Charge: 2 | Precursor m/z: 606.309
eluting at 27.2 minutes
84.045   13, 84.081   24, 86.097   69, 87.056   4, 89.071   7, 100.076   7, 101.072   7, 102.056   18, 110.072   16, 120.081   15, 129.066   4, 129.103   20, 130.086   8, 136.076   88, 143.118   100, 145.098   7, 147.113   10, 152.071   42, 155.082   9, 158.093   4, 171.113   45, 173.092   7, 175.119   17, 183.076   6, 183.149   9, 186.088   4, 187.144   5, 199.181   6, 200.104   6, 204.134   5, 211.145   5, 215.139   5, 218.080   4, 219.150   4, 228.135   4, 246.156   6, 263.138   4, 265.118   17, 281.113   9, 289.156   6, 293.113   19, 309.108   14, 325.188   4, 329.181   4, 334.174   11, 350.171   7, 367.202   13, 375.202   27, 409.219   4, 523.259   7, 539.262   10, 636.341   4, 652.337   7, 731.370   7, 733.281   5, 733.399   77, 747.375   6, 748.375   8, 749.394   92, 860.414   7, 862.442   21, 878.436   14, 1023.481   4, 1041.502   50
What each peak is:
* 175.119 = y1+
* 246.156 = y2+
* 409.219 = y3+
* 523.259 = y4+
* 636.341 = y5+
* 749.394 = y6+
* 375.202 = y6++
* 878.436 = y7+
* 1041.502 = y8+
* 171.113 = b2+
* 334.174 = b3+
* 158.093 = y1-NH3+
* 860.414 = y7-H2O+
* 1023.481 = y8-H2O+
* 143.118 = a2+
* 228.135 = int. LN
* 263.138 = int. VY
* 265.118 = int. YE-CO
* 293.113 = int. YE
* 84.045 = immonium E-H2O
* 86.097 = immonium L/I
* 87.056 = immonium N
* 102.056 = immonium E
* 136.076 = immonium Y
Rank 1: AVYEP[+15.9949]LNYAR
ID confidence: 70%

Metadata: Organisms in this study: Anaerostipes caccae and Pseudoramibacter alactolyticus. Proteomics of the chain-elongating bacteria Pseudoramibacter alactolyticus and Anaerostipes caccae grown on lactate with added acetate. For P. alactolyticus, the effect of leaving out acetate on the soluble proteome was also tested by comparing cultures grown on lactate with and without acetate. Mid-exponential cell pellets lysed by bead beating in deoxycholate/B-PER, TCA precipitation, reduction/alkylation, trypsin digestion, C18 tip cleanup; label-free nanoLC-MS/MS on Q Exactive, C18, positive mode, Top10 DDA. Conditions of this sample: material: cells; time: mid-exponential phase. Proteolysis was carried out with trypsin. The instrument in this experiment was Q Exactive; ions were fragmented by HCD.